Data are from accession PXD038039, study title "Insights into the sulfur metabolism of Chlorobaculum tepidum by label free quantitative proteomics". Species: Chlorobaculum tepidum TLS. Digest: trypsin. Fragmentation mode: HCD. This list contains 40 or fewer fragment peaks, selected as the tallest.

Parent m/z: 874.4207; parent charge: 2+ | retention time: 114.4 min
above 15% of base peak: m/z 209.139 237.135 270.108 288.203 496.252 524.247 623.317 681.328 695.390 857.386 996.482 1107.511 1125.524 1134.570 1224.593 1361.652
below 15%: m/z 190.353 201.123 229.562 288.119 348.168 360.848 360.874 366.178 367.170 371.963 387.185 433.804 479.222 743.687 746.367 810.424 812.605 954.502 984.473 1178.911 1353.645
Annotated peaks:
1125.524: y9+
1224.593: y10+
1361.652: y11+
996.482: y8+
695.390: y5+
237.135: int VH
209.139: int VH-CO
270.108: b3-H2O+
496.252: a5+
524.247: b5+
681.328: y11++
1107.511: y9-H2O+
623.317: b6+
288.119: b3+
366.178: int EVH
348.168: int EVH-H2O
810.424: y6+
387.185: b4+
Potential peptides:
#1 GTEVHVEGEDYLIMR, 99%
Chemical formula: C75H118N20O26S
Theoretical neutral mass: 1746.8247 Da
Precursor error: +1.2 ppm
Cleavages seen: 7 of 14
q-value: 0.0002
Protein match: Co-chaperonin GroES (groES, Q8KF03)
Residues: 72-86
Protein's organism: Chlorobaculum tepidum
Observed mass: 1746.827 Da
Cleavage: one end was not made by the enzyme